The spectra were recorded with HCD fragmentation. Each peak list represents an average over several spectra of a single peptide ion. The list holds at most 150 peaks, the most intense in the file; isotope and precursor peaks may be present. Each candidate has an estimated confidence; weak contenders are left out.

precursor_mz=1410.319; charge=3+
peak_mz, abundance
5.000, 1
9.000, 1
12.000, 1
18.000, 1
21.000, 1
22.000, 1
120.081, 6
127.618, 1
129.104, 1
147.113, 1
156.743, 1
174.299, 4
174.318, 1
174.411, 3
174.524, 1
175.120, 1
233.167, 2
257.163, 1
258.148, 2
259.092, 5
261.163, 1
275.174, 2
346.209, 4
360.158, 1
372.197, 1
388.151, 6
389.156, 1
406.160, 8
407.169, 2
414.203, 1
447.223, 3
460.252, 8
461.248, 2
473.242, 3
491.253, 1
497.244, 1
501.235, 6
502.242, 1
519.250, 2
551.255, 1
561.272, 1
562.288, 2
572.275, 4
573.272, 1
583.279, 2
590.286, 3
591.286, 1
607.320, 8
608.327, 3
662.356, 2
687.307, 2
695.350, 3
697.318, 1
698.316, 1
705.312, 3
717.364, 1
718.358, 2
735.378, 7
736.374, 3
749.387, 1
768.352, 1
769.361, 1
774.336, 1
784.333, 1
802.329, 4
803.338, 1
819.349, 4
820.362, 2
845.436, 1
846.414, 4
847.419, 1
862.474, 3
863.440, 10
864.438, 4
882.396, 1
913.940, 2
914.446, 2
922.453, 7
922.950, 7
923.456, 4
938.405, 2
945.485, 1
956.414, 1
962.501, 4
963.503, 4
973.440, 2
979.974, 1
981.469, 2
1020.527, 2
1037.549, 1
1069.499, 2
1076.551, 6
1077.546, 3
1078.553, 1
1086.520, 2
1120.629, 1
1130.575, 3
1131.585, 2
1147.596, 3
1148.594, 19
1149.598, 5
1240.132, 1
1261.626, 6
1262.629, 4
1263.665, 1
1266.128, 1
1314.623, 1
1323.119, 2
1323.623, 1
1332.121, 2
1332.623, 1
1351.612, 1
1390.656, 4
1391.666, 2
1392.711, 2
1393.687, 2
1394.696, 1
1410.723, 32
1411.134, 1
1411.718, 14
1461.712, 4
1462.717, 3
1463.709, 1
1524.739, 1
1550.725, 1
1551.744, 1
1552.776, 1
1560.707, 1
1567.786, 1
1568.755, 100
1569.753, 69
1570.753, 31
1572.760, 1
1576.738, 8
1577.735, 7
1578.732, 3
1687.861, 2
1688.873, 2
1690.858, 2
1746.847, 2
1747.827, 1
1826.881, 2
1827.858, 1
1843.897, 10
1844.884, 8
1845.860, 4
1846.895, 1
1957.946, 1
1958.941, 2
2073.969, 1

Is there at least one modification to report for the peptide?
Yes. Reportable: deamidation on N21.

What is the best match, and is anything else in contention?
  TMYAMLEEAIDAAREEFLADN(+0.98)PGIDAENANVQQFNAQK (very strong, 99%)

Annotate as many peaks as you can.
{"120.081": "Imm-F", "129.104": "y1-H2O", "147.113": "y1", "257.163": "y2-H2O", "258.148": "y2-NH3", "275.174": "y2", "346.209": "y3", "388.151": "int EEF-H2O", "389.156": "int EEF-H2O M+1", "406.160": "int EEF", "407.169": "int EEF M+1", "447.223": "int FLAD", "460.252": "y4", "461.248": "int EFLA", "473.242": "y8-NH3^2", "519.250": "int EEFL", "583.279": "int PGIDAE", "590.286": "y5-NH3", "591.286": "y5-NH3 M+1", "607.320": "y5", "608.327": "y5 M+1", "718.358": "y6-NH3", "735.378": "y6", "736.374": "y6 M+1", "846.414": "y7-NH3", "847.419": "y7-NH3 M+1", "863.440": "y7", "864.438": "y7 M+1", "913.940": "y17-NH3^2", "914.446": "y17-NH3^2 M+1", "922.453": "y17^2", "922.950": "y17^2 M+1", "923.456": "y17^2 M+2", "945.485": "y8-NH3", "962.501": "y8", "963.503": "y8 M+1", "979.974": "y18^2", "1069.499": "b19-H2O^2", "1076.551": "y9", "1077.546": "y9 M+1", "1078.553": "y9 M+2", "1130.575": "y10-NH3", "1131.585": "y10-NH3 M+1", "1147.596": "y10", "1261.626": "y11", "1262.629": "y11 M+1", "1323.119": "y24-H2O^2", "1323.623": "y24-H2O^2 M+1", "1332.121": "y24^2", "1332.623": "y24^2 M+1", "1390.656": "y12", "1391.666": "y12 M+1", "1461.712": "y13", "1462.717": "y13 M+1", "1463.709": "y13 M+2", "1576.738": "y14", "1577.735": "y14 M+1", "1578.732": "y14 M+2", "1746.847": "y16", "1747.827": "b32^2", "1826.881": "y17-NH3", "1827.858": "y17-NH3 M+1", "1843.897": "y17", "1844.884": "y17 M+1", "1845.860": "y17 M+2", "1958.941": "y18", "2073.969": "y19"}

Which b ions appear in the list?
b32.

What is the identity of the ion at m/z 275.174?
The m/z 275.174 peak is y2, meaning the last 2 residues (QK), charge 1+.

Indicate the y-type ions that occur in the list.
y1, y2, y3, y4, y5, y6, y7, y8, y9, y10, y11, y12, y13, y14, y16, y17, y18, y19 and y24.